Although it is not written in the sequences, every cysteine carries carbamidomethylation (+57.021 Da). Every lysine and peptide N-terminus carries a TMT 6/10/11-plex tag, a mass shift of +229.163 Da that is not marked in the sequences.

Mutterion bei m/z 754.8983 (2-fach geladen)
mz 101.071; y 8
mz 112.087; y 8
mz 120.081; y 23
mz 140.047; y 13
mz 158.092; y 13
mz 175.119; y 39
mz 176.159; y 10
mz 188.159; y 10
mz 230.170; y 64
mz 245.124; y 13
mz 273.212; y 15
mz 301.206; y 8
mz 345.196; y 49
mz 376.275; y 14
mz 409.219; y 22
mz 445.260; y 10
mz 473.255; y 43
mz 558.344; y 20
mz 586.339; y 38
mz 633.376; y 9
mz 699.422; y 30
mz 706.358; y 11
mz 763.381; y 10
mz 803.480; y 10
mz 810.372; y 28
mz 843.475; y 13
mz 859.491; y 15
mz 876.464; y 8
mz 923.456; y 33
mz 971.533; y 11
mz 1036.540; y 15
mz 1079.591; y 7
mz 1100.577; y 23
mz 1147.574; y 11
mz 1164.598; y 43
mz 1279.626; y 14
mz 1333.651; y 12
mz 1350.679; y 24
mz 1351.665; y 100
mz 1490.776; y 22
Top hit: DQILGSQEFSR
Reliability: 0.99
PTMs: only the fixed ones
Formula: C62[13C]4H106N17[15N]O22
Calculated monoisotopic mass: 1507.7834 Da
Error: -0.9 ppm
Matched intensity: 64%
Backbone bonds with an ion: 8 of 10
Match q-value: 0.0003
Source protein: Cytoplasmic dynein 1 intermediate chain 2 (NEMVEDRAFT_v1g158934, A7RI29)
Organism: Nematostella vectensis
Measured neutral mass: 1507.782 Da
Stretches of unproven order: G5-S6, F9-S10
Peak assignments:
mz 101.071; y 8; label Q immonium
mz 112.087; y 8; label R-NH3 immonium
mz 120.081; y 23; label F immonium
mz 140.047; y 13; label n/a
mz 158.092; y 13; label y1-NH3
mz 175.119; y 39; label y1
mz 176.159; y 10; label n/a
mz 188.159; y 10; label n/a
mz 230.170; y 64; label intact tag
mz 245.124; y 13; label y2-NH3
mz 273.212; y 15; label n/a
mz 301.206; y 8; label n/a
mz 345.196; y 49; label b1
mz 376.275; y 14; label n/a
mz 409.219; y 22; label y3
mz 445.260; y 10; label a2
mz 473.255; y 43; label b2
mz 558.344; y 20; label a3
mz 586.339; y 38; label b3
mz 633.376; y 9; label n/a
mz 699.422; y 30; label b4
mz 706.358; y 11; label n/a
mz 763.381; y 10; label n/a
mz 803.480; y 10; label n/a
mz 810.372; y 28; label y7
mz 843.475; y 13; label b6
mz 859.491; y 15; label n/a
mz 876.464; y 8; label n/a
mz 923.456; y 33; label y8
mz 971.533; y 11; label b7
mz 1036.540; y 15; label y9
mz 1079.591; y 7; label n/a
mz 1100.577; y 23; label b8
mz 1147.574; y 11; label y10-NH3
mz 1164.598; y 43; label y10
mz 1279.626; y 14; label n/a
mz 1333.651; y 12; label n/a
mz 1350.679; y 24; label n/a
mz 1351.665; y 100; label n/a
mz 1490.776; y 22; label n/a

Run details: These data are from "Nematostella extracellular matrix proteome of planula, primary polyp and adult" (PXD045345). The material is from Nematostella vectensis. Sample conditions: material: decellularized mesoglea (extracellular matrix). Digested with trypsin. Measured on Q Exactive.